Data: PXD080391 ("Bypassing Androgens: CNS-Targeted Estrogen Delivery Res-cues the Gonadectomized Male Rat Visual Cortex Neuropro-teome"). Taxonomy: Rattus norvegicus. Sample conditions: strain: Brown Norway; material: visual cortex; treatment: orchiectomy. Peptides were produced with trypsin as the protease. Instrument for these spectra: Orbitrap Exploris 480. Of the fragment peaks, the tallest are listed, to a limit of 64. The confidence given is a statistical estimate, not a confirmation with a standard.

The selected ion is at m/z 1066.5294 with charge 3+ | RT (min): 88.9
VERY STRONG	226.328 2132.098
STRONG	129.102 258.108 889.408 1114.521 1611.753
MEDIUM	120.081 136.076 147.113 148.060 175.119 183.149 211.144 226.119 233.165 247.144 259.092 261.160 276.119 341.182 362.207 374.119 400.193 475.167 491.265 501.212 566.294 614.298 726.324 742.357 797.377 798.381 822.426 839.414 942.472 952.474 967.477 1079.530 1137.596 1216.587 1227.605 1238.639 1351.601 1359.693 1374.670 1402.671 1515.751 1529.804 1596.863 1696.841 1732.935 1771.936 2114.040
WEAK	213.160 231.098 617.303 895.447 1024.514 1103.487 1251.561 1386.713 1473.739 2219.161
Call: FITFSKDQGLTEEDIVFLPQPDKC[Carbamidomethyl]IQE
Est. probability: 99%
Mods: carbamidomethylation on C24
Theoretical neutral mass: 3196.5638 Da
Precursor mass error: +0.8 ppm
Share of listed intensity explained: 52%
Measured neutral mass: 3196.566 Da
Residues the ladder does not order: F1-I2, F4-G9, E12-D14, P19-Q20, P21-I25
Peak annotations: imm F = 120.081 | y1 = 148.060 | int LP-CO = 183.149 | int LP = 211.144 | int IV = 213.160 | int PQ = 226.119 | int TE = 231.098 | a2 = 233.165 | int VF = 247.144 | y2-H2O = 258.108 | y2-NH3 = 259.092 | b2 = 261.160 | y2 = 276.119 | int PDK = 341.182 | b3 = 362.207 | int EED = 374.119 | int TEED = 475.167 | b4-H2O = 491.265 | int PDKC[Carbamidomethyl] = 501.212 | int PQPDK = 566.294 | int PDKC[Carbamidomethyl]I = 614.298 | int PQPDKC[Carbamidomethyl] = 726.324 | int PDKC[Carbamidomethyl]IQ = 742.357 | b14-H2O^2 = 797.377 | y7 = 889.408 | b9 = 1024.514 | y9 = 1114.521 | b10 = 1137.596 | y10 = 1227.605 | b11 = 1238.639 | y11 = 1374.670 | y12 = 1473.739 | b14 = 1611.753